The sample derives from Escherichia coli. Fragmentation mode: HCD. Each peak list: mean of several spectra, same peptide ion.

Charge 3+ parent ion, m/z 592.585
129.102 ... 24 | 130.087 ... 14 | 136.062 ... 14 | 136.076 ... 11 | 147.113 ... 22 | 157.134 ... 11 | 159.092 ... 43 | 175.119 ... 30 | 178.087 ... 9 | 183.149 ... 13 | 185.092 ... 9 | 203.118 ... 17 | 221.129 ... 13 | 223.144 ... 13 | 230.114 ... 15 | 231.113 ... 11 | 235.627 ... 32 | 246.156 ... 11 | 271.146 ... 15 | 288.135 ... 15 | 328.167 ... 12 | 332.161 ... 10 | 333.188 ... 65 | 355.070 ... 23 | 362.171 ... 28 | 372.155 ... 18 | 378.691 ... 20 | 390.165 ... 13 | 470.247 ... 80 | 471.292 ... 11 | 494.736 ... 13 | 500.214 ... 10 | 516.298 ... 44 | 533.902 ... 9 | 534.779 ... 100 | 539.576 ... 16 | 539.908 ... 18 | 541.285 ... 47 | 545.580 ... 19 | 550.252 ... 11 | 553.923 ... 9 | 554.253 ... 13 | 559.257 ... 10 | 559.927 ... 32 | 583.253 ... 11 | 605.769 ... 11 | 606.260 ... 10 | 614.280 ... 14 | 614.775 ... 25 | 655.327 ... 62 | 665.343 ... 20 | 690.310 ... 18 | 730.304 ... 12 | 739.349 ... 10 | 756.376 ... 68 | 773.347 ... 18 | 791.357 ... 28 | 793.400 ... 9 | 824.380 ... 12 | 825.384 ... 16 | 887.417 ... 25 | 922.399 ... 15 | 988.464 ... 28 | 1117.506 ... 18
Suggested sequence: T[Phospho]FTTQETMTNAHSAR
Est. probability: 80%
Competing matches: TFT[Phospho]TQETMTNAHSAR [15%]
Fragment annotation for the first candidate: 175.119 (y1); 230.114 (int. TQ); 231.113 (b2-H3PO4); 235.627 (y4²⁺); 246.156 (y2); 271.146 (y5²⁺); 328.167 (y6²⁺); 332.161 (b3-H3PO4); 333.188 (y3); 378.691 (y7²⁺); 470.247 (y4); 494.736 (y9²⁺); 541.285 (y5); 550.252 (y10-H2O²⁺); 559.257 (y10²⁺); 559.927 (parent-H3PO4³⁺); 614.280 (y11-H2O²⁺); 614.775 (y11-NH3²⁺); 655.327 (y6); 690.310 (b6-H3PO4); 739.349 (y7-NH3); 756.376 (y7); 791.357 (b7-H3PO4); 887.417 (y8); 922.399 (b8-H3PO4); 988.464 (y9); 1117.506 (y10)